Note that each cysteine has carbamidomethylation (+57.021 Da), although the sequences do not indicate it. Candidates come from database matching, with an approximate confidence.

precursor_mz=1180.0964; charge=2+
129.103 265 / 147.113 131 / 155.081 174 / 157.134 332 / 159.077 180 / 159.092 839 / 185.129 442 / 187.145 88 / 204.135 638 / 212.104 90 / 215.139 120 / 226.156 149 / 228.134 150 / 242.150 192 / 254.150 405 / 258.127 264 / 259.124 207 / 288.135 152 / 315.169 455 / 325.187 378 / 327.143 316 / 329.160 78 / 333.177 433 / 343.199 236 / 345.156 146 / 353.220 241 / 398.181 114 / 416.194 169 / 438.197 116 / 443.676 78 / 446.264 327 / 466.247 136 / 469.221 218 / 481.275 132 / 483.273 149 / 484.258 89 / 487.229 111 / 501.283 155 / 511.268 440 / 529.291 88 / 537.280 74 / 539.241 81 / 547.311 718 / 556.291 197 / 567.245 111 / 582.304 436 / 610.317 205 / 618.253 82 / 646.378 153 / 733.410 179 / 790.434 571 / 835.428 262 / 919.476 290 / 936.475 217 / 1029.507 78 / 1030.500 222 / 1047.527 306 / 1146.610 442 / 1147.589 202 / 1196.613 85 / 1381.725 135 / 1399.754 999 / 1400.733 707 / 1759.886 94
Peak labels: [(147.113, "y1"), (204.135, "y2"), (333.177, "y3"), (446.264, "y4"), (547.311, "y5"), (646.378, "y6"), (733.410, "y7"), (790.434, "y8"), (919.476, "y9"), (1047.527, "y10"), (1146.610, "y11"), (1399.754, "y14"), (1759.886, "y18"), (185.129, "b2"), (242.150, "b3"), (343.199, "b4"), (129.103, "y1-18"), (315.169, "y3-18"), (1030.500, "y10-17"), (1381.725, "y14-18"), (325.187, "b4-18"), (511.268, "b5-18"), (582.304, "b6-18"), (157.134, "a2"), (155.081, "int(PG)"), (159.077, "int(GT)"), (187.145, "int(TI-28)"), (215.139, "int(TI)"), (228.134, "int(VQ)"), (254.150, "int(PGV)"), (288.135, "int(TW)"), (327.143, "int(GTW-18)"), (345.156, "int(GTW)"), (353.220, "int(PGVV)"), (416.194, "int(GTWA)"), (481.275, "int(PGVVQ)"), (610.317, "int(PGVVQE)"), (159.092, "imm W")]
Candidate: ALGTWAGSTDPGVVQEGSVTIEGK
Assignment confidence: 0.99
Modifications: none
Backbone bonds with an ion: 16 of 23
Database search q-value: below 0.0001
Protein: Glucose/galactose-binding lipoprotein (HMPREF9195_01199, A0AA87NS62)
Position in protein: 127-150
Neutral mass: 2358.178 Da
Stretches of unproven order: A1-L2, W5-A6, G7-D10, P11-V13

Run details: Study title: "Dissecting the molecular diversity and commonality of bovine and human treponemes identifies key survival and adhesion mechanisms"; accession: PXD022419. Experimental condition: material: cell pellet. The protease here was trypsin. Instrument | Q Exactive.